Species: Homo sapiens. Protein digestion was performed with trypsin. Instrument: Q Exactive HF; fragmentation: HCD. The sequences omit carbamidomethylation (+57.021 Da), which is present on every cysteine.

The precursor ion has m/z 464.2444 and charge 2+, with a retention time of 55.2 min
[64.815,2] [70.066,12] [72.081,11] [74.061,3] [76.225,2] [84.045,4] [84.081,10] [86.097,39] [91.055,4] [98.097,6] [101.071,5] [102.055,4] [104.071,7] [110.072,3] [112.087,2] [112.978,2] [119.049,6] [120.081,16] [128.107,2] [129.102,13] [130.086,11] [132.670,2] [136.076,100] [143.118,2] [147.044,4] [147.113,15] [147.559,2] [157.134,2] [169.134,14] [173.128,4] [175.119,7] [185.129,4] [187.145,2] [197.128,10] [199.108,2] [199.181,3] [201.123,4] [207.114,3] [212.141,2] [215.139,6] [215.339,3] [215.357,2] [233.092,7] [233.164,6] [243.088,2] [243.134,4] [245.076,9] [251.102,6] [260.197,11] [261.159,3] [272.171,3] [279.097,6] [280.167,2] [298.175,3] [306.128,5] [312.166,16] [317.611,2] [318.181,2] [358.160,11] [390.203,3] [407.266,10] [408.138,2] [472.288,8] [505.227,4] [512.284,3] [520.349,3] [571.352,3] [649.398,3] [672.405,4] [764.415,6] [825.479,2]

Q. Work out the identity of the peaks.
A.
y1: 147.11
y2: 260.20
y3: 407.27
y4: 520.35
y5: 649.40
y6: 764.42
b2: 279.10
b3: 408.14
y1-H2O: 129.10
y1-NH3: 130.09
a2: 251.10
internal EI-CO: 215.14
internal IF-CO: 233.16
internal EI: 243.13
internal DE: 245.08
internal IF: 261.16
internal DEI: 358.16
internal EIF: 390.20
internal DEIF: 505.23
Imm-E-H2O: 84.05
Imm-K-NH3: 84.08
Imm-L/I: 86.10
Imm-E: 102.06
Imm-F: 120.08
Imm-Y: 136.08

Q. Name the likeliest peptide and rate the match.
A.
* YDEIFLK (99%)